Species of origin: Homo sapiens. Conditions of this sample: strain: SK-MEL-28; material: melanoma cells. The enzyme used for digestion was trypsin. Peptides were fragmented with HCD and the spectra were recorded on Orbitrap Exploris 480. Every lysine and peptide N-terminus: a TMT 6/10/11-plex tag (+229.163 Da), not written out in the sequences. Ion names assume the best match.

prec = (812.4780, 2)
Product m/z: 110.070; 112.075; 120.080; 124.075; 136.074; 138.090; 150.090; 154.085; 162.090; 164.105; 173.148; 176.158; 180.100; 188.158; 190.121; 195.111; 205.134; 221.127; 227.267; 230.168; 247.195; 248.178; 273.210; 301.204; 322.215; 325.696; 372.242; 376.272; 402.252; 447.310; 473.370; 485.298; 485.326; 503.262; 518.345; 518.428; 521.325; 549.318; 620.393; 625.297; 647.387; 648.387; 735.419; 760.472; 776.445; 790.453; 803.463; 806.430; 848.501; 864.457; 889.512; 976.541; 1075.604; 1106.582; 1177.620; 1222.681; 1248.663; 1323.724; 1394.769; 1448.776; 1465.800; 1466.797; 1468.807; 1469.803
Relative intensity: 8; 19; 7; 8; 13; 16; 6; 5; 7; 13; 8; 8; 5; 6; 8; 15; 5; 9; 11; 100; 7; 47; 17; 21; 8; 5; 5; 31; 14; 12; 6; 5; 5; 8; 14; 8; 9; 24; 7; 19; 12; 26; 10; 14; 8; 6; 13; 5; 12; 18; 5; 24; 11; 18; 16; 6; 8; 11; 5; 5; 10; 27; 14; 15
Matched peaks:
120.080 Imm-F
230.168 whole tag
273.210 a_1
301.204 b_1
376.272 y_1
402.252 b_2
447.310 y_2
518.345 y_3
521.325 a_3
549.318 b_3
620.393 a_4
647.387 y_4
648.387 b_4
735.419 b_5
760.472 y_5
803.463 parent-H2O++
864.457 b_6
889.512 y_6
976.541 y_7
1075.604 y_8
1106.582 b_8
1177.620 b_9
1222.681 y_9
1248.663 b_10
1323.724 y_10
Best candidate: ATFVSELEAAK (prob. 99%)
Formula: C68[13C]8H124N14[15N]2O22
Monoisotopic mass: 1622.9285 Da
Error: +8.0 ppm
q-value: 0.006
Protein match: Transcriptional adapter 1 (TADA1, Q96BN2)
Protein positions: 2-12
Observed mass: 1622.941 Da